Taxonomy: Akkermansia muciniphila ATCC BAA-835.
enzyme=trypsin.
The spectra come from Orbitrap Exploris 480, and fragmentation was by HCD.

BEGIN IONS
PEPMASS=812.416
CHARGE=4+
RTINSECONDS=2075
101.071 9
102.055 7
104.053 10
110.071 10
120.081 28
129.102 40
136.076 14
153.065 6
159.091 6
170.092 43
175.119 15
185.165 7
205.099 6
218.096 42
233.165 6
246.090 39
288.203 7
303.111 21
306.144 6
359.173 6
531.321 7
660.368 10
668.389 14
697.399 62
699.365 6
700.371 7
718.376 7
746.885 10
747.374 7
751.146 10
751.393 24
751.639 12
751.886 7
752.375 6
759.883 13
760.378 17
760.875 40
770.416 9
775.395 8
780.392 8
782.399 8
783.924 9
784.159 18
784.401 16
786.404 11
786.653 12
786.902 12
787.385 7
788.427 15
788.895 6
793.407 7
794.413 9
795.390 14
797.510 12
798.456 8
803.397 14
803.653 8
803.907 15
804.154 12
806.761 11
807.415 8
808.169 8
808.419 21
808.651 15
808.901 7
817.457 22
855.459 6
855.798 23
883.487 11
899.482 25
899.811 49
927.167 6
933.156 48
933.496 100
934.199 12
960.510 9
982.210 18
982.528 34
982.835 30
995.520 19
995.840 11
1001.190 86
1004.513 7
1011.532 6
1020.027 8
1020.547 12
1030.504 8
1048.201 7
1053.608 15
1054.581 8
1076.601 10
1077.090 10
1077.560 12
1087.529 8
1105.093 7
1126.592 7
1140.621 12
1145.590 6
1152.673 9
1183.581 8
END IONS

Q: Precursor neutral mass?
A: Neutral mass = 4 × (m/z − 1.00728) = 3245.635 Da.

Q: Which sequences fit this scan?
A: NMGFTMDGLKITQRVYVFGQGDKETLAAR - almost certain, 99%

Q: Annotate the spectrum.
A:
  101.071 imm(Q)
  102.055 imm(E)
  104.053 imm(M)
  120.081 imm(F)
  136.076 imm(Y)
  175.119 y1
  218.096 a2
  246.090 b2
  303.111 b3
  306.144 int GFT
  531.321 y5
  660.368 y6
  751.146 y27++++
  751.393 y27++++ isotope
  751.639 y27++++ 2nd isotope
  751.886 y27++++ 3rd isotope
  788.895 b14-NH3++
  798.456 y21+++
  808.169 prec-NH3++++
  808.419 prec-NH3++++ isotope
  817.457 y22+++
  855.798 y23+++
  899.482 y24+++
  899.811 y24+++ isotope
  933.156 y25+++
  933.496 y25+++ isotope
  960.510 y9
  1001.190 y27+++
  1011.532 y18-NH3++
  1020.027 y18++
  1140.621 y20++
  1145.590 y11